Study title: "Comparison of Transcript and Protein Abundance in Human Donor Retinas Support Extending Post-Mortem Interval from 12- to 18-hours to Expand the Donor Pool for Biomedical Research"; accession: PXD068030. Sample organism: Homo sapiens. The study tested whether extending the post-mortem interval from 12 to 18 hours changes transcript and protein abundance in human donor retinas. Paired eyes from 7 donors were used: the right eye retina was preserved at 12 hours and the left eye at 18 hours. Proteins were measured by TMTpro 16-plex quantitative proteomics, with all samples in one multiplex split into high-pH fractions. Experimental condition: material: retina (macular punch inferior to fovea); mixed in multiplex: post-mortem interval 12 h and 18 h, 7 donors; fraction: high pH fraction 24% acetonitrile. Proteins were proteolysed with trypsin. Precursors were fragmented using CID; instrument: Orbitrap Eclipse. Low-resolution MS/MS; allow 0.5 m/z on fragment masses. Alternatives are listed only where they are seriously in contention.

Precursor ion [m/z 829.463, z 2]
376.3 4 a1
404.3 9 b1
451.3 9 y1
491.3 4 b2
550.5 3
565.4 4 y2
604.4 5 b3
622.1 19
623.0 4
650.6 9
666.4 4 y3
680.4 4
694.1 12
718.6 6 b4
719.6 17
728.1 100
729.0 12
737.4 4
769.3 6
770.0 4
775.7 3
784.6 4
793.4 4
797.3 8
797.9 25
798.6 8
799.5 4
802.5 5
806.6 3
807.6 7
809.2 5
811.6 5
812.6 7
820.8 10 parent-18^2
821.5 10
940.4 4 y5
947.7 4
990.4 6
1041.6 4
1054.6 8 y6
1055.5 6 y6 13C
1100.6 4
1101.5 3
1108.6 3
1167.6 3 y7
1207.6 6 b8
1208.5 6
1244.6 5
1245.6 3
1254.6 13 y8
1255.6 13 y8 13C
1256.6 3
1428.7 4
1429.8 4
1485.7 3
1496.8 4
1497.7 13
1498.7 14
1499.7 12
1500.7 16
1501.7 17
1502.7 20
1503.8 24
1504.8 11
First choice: (+304.21)-VSINNC(+57.02)TNK(+304.21) (0.90)
Modifications: a TMTpro tag on the N-terminus, carbamidomethylation on C6 and a TMTpro tag on K9 | Monoisotopic mass: 1656.9114 Da | Bonds covered: 7 of 8 | From protein: Arrestin-C (ARR3, P36575) | Position in protein: 215-223 | Observed mass: 1656.911 Da | Cleavage: one end was not made by the enzyme